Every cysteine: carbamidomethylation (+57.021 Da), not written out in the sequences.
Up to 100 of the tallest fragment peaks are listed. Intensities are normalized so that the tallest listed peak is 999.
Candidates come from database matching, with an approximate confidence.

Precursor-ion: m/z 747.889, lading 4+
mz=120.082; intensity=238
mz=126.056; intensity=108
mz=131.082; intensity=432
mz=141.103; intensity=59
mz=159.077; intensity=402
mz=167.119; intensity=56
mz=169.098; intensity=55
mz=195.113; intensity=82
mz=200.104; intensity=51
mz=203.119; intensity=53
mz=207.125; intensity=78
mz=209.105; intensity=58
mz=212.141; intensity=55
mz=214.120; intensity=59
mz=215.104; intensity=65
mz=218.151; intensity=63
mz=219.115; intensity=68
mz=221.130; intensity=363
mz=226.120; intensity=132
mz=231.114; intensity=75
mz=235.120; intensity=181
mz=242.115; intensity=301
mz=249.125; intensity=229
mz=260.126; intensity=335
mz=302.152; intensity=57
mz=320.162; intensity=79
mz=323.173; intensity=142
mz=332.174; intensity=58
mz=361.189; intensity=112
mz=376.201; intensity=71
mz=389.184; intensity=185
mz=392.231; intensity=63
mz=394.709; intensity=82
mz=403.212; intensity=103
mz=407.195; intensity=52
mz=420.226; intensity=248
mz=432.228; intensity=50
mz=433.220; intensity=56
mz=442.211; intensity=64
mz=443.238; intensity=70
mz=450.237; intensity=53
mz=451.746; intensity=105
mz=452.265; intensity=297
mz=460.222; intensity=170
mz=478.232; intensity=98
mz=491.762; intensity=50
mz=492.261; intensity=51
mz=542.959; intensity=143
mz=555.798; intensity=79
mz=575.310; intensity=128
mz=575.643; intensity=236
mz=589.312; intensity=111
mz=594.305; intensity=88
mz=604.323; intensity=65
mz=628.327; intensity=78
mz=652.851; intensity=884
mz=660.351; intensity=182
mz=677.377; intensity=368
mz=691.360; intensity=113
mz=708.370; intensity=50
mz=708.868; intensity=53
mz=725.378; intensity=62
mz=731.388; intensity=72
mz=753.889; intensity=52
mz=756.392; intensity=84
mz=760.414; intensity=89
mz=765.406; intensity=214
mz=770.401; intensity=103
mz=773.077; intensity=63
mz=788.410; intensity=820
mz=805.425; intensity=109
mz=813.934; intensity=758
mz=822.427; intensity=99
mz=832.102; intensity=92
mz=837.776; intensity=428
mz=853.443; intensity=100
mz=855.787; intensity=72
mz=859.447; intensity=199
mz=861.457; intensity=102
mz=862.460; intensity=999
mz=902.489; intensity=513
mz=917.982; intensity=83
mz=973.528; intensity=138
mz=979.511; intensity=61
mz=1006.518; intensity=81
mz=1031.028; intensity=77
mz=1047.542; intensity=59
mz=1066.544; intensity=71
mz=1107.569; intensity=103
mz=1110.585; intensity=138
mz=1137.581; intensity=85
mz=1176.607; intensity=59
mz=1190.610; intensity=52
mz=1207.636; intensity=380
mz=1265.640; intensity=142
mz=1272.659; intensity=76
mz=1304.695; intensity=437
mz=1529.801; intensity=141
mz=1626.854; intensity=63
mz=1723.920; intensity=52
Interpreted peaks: 862.460 y16 2+, 652.851 y12 2+, 788.410 y7-NH3, 813.934 y15 2+, 902.489 y8, 1304.695 y12, 131.082 a2, 837.776 y24 3+, 159.077 b2, 1207.636 y11, 677.377 y6, 221.130 int. TF-CO, 260.126 b3, 242.115 b3-H2O, 452.265 y4, 420.226 int. QPPP, 120.082 Imm-F, 575.643 y16 3+ 13C, 249.125 int. TF, 765.406 y14 2+, 389.184 b4-H2O, 660.351 y6-NH3, 235.120 int. PH, 460.222 b5-H2O, 542.959 y15 3+, 1265.640 b13, 323.173 int. QPP, 1529.801 y14, 973.528 y9, 1110.585 y10, 226.120 int. QP, 575.310 y16 3+, 589.312 int. PPHTGV, 451.746 y8 2+, 403.212 int. APPH, 861.457 y25 3+, 478.232 b5, 1137.581 b12, 917.982 y17-NH3 2+, 394.709 y7-NH3 2+, 195.113 int. PP, 320.162 int. ATF, 555.798 y10 2+, 207.125 int. PH-CO, 628.327 int. PQPPHA, 231.114 int. TF-H2O, 1066.544 b11, 443.238 y8-NH3 2+, 219.115 int. FA, 604.323 y11 2+, 1626.854 y15, 218.151 y2, 773.077 y22 3+, 141.103 int. AP-CO, 332.174 int. PPH, 209.105 int. HA, 302.152 int. ATF-H2O, 433.220 int. PPHT, 167.119 int. PP-CO, 169.098 int. AP, 450.237 a5, 708.868 y13-NH3 2+ 13C, 1723.920 y16, 407.195 b4, 1190.610 y11-NH3, 492.261 int. PHTGV, 200.104 int. AQ, 708.370 y13-NH3 2+
First choice: SATFAPPHTGVAQPPPQPPHAPQPQPHAK [99%]
Modifications: none
Theoretical neutral mass: 2987.5155 Da
Backbone bonds with an ion: 18 of 28
Protein: Ankyrin repeat domain-containing protein 17 isoform X1 (LOC113496677, A0A7E5VUF2)
Protein's organism: Trichoplusia ni
Neutral mass: 2987.527 Da

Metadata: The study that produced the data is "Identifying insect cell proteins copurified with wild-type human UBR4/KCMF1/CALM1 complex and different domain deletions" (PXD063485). Sample origin: Trichoplusia ni. Proteins were digested with trypsin. Peptides were fragmented with HCD and the spectra were recorded on Orbitrap Exploris 480.